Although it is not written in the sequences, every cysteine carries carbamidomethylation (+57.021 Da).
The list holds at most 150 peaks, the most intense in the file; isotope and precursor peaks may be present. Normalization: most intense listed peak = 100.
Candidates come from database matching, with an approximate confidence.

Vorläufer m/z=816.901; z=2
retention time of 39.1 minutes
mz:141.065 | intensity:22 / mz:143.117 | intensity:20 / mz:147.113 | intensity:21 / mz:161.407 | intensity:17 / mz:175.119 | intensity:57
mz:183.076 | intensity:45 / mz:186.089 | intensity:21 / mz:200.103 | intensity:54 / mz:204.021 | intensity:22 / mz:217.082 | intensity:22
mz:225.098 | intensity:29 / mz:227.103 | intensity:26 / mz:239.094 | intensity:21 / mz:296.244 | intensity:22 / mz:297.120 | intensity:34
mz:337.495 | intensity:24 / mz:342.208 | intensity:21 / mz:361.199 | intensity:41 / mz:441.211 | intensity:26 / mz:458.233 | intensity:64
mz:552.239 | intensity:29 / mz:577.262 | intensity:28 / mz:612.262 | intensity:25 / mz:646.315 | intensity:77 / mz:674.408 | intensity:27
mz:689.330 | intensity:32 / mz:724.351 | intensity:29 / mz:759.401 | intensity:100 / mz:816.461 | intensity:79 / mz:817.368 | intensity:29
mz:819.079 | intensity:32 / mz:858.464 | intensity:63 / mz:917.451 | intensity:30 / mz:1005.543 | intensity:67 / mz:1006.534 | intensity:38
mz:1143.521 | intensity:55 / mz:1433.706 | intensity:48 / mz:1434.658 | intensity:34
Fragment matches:
175.119: y1 +R
458.233: y4 +PEG
646.315: y6 +ST
759.401: y7 +I
858.464: y8 +V
1005.543: y9 +F
1433.706: y14
200.103: b2 +AQ
441.211: y4-NH3
183.076: b2-NH3
227.103: internal-PE
Candidate peptides:
#1 AQAGNDAFVISTPEGR: 90%
PTMs: none; Molecular formula: C69H109N21O25; Explained intensity: 44%; Cleavages seen: 7 of 15; Protein: Puromycin N-acetyltransferase (MMYC01_203336, A0A175W9Y8); Position in protein: 175-190; Observed mass: 1631.787 Da; Termini: one end was not made by the enzyme

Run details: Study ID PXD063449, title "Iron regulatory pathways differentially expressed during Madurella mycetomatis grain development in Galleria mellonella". The sample material stems from Madurella mycetomatis. Experimental condition: strain: MM55; material: mycelia; treatment: iron limitation; time: 7 days; medium: iron-deplete yeast nitrogen base with glucose and glutamine, pH 6.5; extract: SDS lysate, FASP tryptic digest. The digesting enzyme was trypsin. Precursors were fragmented using HCD; instrument: Q Exactive.